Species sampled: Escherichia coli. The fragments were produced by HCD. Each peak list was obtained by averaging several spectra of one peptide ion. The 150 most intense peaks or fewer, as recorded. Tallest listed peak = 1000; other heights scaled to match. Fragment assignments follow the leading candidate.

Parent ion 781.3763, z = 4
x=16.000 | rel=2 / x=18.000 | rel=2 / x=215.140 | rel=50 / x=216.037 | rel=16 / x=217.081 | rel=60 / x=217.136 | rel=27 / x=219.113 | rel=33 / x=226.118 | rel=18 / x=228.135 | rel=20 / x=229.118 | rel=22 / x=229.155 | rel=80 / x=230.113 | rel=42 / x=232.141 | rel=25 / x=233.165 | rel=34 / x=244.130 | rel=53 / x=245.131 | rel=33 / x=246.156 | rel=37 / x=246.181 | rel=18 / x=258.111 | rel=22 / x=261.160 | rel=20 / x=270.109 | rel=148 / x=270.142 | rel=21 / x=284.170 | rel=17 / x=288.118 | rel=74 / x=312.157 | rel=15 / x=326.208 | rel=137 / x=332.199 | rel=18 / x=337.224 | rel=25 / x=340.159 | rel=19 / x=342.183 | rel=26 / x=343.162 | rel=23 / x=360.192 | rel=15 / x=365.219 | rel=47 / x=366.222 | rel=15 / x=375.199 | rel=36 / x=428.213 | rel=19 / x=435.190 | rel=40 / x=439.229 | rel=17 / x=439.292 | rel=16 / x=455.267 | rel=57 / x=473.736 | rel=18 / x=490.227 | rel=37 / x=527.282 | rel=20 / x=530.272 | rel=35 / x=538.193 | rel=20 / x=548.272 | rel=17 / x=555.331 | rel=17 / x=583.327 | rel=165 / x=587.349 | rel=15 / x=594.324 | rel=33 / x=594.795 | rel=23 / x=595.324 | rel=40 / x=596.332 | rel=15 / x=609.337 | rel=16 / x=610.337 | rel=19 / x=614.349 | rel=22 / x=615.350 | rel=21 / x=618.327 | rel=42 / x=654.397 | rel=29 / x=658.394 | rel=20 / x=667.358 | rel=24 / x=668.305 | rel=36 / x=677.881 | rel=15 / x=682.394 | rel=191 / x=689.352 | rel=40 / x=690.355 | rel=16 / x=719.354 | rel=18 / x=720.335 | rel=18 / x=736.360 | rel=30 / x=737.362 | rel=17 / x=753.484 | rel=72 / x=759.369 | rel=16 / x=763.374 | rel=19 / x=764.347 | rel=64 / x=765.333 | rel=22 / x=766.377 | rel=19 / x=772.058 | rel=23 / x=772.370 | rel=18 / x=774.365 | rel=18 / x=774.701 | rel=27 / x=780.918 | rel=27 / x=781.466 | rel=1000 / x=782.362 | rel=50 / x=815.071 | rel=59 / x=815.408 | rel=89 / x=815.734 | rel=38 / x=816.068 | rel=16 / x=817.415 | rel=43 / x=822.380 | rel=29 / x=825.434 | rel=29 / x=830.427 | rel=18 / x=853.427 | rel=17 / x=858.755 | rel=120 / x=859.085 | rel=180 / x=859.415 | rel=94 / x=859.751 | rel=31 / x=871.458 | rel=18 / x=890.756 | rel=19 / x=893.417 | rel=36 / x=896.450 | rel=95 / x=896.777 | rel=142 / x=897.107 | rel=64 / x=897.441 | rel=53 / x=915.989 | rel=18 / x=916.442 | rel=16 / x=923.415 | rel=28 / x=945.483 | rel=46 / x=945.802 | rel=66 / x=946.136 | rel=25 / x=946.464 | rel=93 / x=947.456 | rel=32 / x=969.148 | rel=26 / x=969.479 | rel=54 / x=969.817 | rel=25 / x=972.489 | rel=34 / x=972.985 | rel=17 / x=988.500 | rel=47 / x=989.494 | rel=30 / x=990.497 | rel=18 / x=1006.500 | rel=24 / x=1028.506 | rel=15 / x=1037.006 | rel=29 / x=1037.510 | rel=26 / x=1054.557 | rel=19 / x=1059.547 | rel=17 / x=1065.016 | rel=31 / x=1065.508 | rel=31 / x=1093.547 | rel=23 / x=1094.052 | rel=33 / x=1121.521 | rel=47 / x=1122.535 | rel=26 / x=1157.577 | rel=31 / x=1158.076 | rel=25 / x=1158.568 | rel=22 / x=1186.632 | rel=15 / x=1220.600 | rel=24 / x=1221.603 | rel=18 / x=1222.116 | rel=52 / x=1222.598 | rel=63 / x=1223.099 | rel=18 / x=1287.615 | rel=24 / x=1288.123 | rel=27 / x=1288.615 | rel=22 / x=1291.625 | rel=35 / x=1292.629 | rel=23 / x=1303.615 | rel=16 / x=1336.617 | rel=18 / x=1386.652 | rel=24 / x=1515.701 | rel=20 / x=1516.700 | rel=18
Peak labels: 246.156 y2, 375.199 y3, 490.227 y4, 618.327 y5, 689.352 y6, 817.415 y7, 946.464 y8, 473.736 y8(2+), 1059.547 y9, 530.272 y9(2+), 594.795 y10(2+), 1303.615 y11, 972.489 y16(2+), 1037.006 y17(2+), 1093.547 y18(2+), 772.370 y19(3+), 1222.598 y20(2+), 945.802 y23(3+), 969.479 y24(3+), 217.081 b2, 288.118 b3, 435.190 b4, 548.272 b5, 1028.506 y17-NH3(2+), 270.109 b3-H2O, 332.199 internal AFL, 690.355 y6 M+1, 946.136 y23(3+) M+1, 947.456 y8 M+1, 969.817 y24(3+) M+1, 972.985 y16(2+) M+1, 1037.510 y17(2+) M+1, 1094.052 y18(2+) M+1, 1223.099 y20(2+) M+1
First choice: DTAFLMEQ(deam)LELREELDEIEQAKDEAR
Probability correct: 99%
Mods: deamidation on Q8
Chemical formula: C132H212N34O51S
Theoretical neutral mass: 3121.4761 Da
Source protein: Co-chaperone protein HscB (hscB, P0A6L9)
Organism: Escherichia coli
Residues whose order the peaks leave open: D1-T2, L11-L15, A25-R26